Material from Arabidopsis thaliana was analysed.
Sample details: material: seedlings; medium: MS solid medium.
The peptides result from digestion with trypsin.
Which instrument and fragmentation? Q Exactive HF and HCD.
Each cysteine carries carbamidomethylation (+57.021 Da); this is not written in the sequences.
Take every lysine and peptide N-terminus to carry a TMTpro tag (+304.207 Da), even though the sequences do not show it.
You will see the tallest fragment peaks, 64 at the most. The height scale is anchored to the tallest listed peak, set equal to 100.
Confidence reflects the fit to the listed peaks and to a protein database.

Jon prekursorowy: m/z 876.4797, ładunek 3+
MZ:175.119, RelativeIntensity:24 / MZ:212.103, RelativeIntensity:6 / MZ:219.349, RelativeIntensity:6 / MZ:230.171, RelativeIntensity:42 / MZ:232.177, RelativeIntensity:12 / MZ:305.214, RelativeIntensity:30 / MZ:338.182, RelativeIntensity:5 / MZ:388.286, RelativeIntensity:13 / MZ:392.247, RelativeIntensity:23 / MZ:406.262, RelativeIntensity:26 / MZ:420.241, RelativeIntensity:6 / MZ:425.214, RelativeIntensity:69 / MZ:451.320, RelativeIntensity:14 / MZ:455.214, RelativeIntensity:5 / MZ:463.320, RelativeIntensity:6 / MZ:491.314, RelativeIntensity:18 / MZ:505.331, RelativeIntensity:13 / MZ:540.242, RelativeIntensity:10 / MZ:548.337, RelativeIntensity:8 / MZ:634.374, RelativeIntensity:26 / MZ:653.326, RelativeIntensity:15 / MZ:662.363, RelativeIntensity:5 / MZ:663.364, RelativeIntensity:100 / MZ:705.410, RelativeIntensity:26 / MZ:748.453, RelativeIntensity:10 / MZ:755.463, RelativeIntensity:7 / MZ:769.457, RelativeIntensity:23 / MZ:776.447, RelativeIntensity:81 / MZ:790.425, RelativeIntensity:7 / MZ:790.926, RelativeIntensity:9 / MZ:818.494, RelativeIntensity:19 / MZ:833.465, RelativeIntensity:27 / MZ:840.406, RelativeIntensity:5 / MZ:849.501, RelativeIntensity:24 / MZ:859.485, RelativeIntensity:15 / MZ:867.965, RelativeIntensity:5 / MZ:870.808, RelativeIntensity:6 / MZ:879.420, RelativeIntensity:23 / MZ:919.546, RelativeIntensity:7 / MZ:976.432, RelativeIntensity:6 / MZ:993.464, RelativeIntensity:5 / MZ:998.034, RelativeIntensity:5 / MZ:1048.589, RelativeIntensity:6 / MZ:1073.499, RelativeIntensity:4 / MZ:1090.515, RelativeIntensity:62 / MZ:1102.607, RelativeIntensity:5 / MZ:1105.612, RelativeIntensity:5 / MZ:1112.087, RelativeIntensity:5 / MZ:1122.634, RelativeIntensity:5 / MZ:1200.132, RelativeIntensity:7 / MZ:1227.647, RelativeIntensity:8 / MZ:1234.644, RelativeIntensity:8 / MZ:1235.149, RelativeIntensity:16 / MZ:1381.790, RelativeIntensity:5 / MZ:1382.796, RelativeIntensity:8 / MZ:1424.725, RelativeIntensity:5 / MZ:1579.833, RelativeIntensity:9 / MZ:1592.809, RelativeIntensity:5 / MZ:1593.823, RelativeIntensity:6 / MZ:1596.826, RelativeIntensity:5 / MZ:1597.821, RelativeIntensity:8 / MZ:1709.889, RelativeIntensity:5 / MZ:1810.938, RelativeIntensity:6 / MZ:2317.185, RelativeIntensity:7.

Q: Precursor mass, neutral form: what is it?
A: It is 2626.417 Da, since (m/z − 1.00728) × 3 gives that value.

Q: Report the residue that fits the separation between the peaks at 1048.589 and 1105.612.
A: Gap 57.023: glycine (G), residue mass 57.021.

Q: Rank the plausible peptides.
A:
1. TVEALTEGKPNPEIDSYR, 99%

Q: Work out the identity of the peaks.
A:
y1	175.119
cleaved tag	305.214
y2	338.182
b1	406.262
y3	425.214
internal-PEID	455.214
b2	505.331
y4	540.242
b3	634.374
y5	653.326
b4	705.410
b9++	769.457
y11++	790.425
y11++ isotope	790.926
b5	818.494
prec-NH3+++	870.808
y7	879.420
b6	919.546
y8-NH3	976.432
y8	993.464
b7	1048.589
y9-NH3	1073.499
y9	1090.515
b8	1105.612
y11	1579.833

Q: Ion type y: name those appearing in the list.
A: y1, y2, y3, y4, y5, y7, y8, y9 and y11.

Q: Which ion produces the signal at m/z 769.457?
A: m/z 769.457 is labelled b9++, which refers to the first 9 residues (TVEALTEGK), charge 2+.

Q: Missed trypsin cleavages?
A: No missed cleavages.

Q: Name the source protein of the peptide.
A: SEC1 family transport protein SLY1 (SLY1, Q9SL48), residues 518 to 535; it is shared, with other genes numbering 2.